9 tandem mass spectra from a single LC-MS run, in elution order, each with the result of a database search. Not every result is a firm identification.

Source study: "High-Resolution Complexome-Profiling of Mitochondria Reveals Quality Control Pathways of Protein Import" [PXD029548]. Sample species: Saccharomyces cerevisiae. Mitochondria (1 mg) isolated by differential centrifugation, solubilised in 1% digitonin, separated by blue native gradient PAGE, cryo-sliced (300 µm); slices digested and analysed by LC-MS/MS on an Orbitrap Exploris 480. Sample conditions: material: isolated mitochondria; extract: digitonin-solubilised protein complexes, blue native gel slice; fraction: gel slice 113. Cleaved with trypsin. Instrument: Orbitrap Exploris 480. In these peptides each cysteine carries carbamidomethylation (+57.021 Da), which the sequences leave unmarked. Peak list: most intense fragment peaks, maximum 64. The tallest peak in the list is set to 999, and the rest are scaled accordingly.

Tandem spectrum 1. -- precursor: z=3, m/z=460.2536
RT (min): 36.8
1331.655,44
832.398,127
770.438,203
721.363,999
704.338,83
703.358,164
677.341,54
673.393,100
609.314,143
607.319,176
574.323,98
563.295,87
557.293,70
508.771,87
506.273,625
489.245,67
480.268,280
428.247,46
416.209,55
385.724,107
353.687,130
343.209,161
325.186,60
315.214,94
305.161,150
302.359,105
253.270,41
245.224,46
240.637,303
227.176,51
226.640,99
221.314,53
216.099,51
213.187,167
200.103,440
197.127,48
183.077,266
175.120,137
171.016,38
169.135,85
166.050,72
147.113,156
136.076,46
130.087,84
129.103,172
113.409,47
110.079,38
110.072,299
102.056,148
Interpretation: RSVHEPVQT(fo)GLK [85%]; alternatively none of these [15%]
Cleavages seen: 6 of 11; Source protein: ATP synthase subunit alpha, mitochondrial (ATP1, P07251)
Interpreted peaks: y1 147.113, y5 574.323, y6 673.393, y7 770.438, y7 2+ 385.724, b3 343.209, b4 480.268, b4 2+ 240.637, b5 609.314, b5 2+ 305.161, b6 2+ 353.687, y1-H2O 129.103, y1-NH3 130.087, y4-H2O 428.247, y5-NH3 557.293, a3 315.214, int. PVQ 325.186, imm(E) 102.056, imm(H) 110.072

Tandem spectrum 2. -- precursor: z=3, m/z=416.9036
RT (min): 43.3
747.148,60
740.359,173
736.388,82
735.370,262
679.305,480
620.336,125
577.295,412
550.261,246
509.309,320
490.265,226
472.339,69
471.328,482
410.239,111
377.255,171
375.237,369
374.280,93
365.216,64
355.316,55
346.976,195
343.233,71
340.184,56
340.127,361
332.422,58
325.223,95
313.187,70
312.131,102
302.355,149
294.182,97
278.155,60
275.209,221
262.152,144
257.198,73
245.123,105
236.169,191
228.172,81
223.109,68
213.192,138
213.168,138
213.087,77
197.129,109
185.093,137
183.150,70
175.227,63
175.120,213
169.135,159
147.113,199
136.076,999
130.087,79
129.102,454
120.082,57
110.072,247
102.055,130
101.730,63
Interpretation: (fo)-SSHPIEVPVKK [50%]; alternatively S(fo)SHPIEVPVKK [15%]; alternatively SS(fo)HPIEVPVKK [15%]; alternatively none of these [20%]
Same sequence; the site is what is uncertain.
Source protein: Aminopeptidase 2, mitochondrial (APE2, P32454)
Interpreted peaks (best match): y1 147.113, y2 275.209, y3 374.280, y4 471.328, y4 2+ 236.169, b3 340.127, b5 550.261, b6 679.305, y1-H2O 129.102, y1-NH3 130.087, y2-H2O 257.198, a3 312.131, int. PVK 325.223, imm(E) 102.055, imm(H) 110.072

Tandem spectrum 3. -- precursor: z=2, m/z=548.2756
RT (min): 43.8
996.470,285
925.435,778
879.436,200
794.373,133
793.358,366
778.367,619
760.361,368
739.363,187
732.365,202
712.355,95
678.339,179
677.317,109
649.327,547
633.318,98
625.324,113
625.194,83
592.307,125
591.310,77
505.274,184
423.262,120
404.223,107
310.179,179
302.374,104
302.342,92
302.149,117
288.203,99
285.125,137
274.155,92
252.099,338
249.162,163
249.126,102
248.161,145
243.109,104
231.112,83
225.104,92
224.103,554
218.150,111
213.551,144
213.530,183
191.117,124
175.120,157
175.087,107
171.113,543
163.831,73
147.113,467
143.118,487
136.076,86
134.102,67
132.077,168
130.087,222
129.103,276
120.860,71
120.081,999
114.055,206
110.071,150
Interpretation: VAFT(fo)GSTATGR [90%]
Cleavages seen: 8 of 10; Source protein: Potassium-activated aldehyde dehydrogenase, mitochondrial (ALD4, P46367)
Interpreted peaks: y1 175.120, y4 404.223, y5 505.274, y6 592.307, y7 649.327, y8 778.367, y9 925.435, y10 996.470, b2 171.113, y8-H2O 760.361, a2 143.118, imm(F) 120.081

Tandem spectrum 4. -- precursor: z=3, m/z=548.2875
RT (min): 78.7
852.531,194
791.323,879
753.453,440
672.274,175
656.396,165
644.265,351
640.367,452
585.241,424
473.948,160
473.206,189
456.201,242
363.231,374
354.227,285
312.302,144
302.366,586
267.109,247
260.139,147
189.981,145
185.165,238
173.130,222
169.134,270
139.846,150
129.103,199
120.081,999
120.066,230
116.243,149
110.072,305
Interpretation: PVKDLSLVFGNHEST [90%]
Cleavages seen: 5 of 14; Source protein: Ferrochelatase, mitochondrial (HEM15, P16622)
Interpreted peaks: y1 120.066, y4 473.206, y6 644.265, b6 640.367, b7 753.453, a2 169.134, int. HE 267.109, int. FGNH 456.201, imm(H) 110.072, imm(F) 120.081

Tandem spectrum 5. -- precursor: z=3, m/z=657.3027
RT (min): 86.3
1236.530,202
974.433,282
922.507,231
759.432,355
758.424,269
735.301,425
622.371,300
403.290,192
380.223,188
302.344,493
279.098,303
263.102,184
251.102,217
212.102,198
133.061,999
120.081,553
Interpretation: DFYHATPAAFDVQTTTAN [90%]
Cleavages seen: 5 of 17; Source protein: Non-selective voltage-gated ion channel 1 (POR1, P04840)
Interpreted peaks: y1 133.061, b2 263.102, b6 735.301, b9 974.433, b11 1236.530, imm(F) 120.081

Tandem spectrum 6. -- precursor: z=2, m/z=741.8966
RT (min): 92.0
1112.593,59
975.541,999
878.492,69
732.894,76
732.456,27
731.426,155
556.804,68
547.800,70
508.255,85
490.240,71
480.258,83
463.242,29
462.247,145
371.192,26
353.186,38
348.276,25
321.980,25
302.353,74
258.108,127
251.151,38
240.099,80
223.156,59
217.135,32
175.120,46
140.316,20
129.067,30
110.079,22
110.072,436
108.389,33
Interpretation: EQLHPFPFAQLR [99%]
Cleavages seen: 6 of 11; Source protein: 2-oxoglutarate dehydrogenase, mitochondrial (KGD1, P20967)
Interpreted peaks: y1 175.120, y6 731.426, y7 878.492, y8 975.541, y9 1112.593, y9 2+ 556.804, b2 258.108, b3 371.192, b4 508.255, b2-H2O 240.099, b3-H2O 353.186, b4-H2O 490.240, a4 480.258, p-H2O 2+ 732.894, int. LH-CO 223.156, int. LH 251.151, imm(H) 110.072

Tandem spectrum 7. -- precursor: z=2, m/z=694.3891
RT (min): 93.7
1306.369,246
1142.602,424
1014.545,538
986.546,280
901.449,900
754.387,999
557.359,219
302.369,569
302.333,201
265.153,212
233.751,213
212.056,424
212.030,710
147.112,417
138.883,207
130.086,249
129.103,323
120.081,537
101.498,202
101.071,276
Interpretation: (fo)-RGLAVNDFLQVK [25%]; alternatively none of these [75%]
Interpreted peaks: y1 147.112, b7 754.387, b8 901.449, b9 1014.545, b10 1142.602, y1-H2O 129.103, y1-NH3 130.086, a9 986.546, imm(Q) 101.071, imm(F) 120.081

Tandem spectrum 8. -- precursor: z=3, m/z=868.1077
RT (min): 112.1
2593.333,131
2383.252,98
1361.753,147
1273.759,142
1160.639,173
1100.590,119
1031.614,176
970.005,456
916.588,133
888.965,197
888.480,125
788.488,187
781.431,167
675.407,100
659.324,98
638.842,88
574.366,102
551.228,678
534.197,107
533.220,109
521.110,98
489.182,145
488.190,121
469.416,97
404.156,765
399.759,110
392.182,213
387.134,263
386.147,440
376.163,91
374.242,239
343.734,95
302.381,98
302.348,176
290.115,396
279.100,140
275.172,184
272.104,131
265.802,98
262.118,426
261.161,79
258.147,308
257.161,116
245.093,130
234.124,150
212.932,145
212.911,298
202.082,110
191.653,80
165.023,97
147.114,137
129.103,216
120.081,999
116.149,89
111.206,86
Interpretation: (fo)-NFNFLYDVNSSIEDKLTSIVQK [55%]; alternatively none of these [45%]
Interpreted peaks: y1 147.114, y2 275.172, y3 374.242, y5 574.366, y6 675.407, y7 788.488, y8 916.588, y9 1031.614, y11 1273.759, y14 2+ 781.431, y16 2+ 888.480, y17 2+ 970.005, b2 290.115, b3 404.156, b4 551.228, y1-H2O 129.103, y2-H2O 257.161, y2-NH3 258.147, b2-H2O 272.104, b3-H2O 386.147, b3-NH3 387.134, b4-H2O 533.220, b4-NH3 534.197, a2 262.118, a3 376.163, int. NS 202.082, int. FL 261.161, int. YD 279.100, int. LYD 392.182, imm(F) 120.081

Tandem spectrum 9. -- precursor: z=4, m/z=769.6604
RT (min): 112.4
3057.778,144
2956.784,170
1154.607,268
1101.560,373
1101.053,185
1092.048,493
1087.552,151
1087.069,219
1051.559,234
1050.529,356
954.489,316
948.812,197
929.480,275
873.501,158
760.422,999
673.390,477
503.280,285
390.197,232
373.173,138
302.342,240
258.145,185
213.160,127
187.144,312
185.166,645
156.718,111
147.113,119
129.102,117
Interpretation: VLDEADRLLEIGFRDDLETISGILNEK at M+2 [90%]
Cleavages seen: 10 of 26; Source protein: ATP-dependent RNA helicase MSS116, mitochondrial (MSS116, P15424)
Interpreted peaks: y1 147.113, y3 390.197, y4 503.280, y6 673.390, y7 760.422, y8 873.501, y25 3+ 954.489, b2 213.160, b10 1154.607, b16 2+ 929.480, b18 2+ 1050.529, b19 2+ 1101.053, y1-H2O 129.102, y2-H2O 258.145, y3-NH3 373.173, b19-H2O 2+ 1092.048, a2 185.166, b19 2+ M+1 1101.560